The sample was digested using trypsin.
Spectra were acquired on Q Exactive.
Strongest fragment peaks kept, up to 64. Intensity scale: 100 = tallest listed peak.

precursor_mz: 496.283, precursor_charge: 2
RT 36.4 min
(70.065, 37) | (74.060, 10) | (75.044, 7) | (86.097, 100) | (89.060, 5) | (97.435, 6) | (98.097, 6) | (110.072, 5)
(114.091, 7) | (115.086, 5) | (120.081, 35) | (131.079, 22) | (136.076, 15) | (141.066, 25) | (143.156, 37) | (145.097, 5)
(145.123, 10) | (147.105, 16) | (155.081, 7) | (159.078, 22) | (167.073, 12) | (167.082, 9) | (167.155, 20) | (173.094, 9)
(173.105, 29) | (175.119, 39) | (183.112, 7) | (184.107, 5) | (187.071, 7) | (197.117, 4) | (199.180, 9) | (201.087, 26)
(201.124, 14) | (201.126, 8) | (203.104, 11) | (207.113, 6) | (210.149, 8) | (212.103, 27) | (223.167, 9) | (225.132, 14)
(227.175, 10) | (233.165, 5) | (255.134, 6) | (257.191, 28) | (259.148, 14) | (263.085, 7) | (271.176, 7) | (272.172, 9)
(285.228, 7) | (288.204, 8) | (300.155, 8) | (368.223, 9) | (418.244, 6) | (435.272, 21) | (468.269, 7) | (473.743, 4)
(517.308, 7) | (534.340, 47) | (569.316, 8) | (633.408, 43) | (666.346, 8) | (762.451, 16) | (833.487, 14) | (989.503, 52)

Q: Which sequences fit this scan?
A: GTAEVVFIR [99%]

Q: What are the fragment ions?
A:
| m/z | ion |
|---|---|
| 74.060 | imm. T |
| 86.097 | imm. L/I |
| 120.081 | imm. F |
| 141.066 | b2-H2O |
| 145.097 | internal TA-CO |
| 155.081 | internal TA-H2O |
| 159.078 | b2 |
| 173.094 | internal TA |
| 175.119 | y1 |
| 201.087 | internal AE |
| 212.103 | b3-H2O |
| 271.176 | y2-NH3 |
| 288.204 | y2 |
| 300.155 | internal AEV |
| 418.244 | y3-NH3 |
| 435.272 | y3 |
| 517.308 | y4-NH3 |
| 534.340 | y4 |
| 633.408 | y5 |
| 762.451 | y6 |
| 833.487 | y7 |

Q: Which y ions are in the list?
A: y1, y2, y3, y4, y5, y6 and y7.

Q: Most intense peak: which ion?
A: The ion observed at m/z 86.097 is imm. L/I. It represents the immonium ion of leucine or isoleucine.

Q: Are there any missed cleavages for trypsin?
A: No site was missed.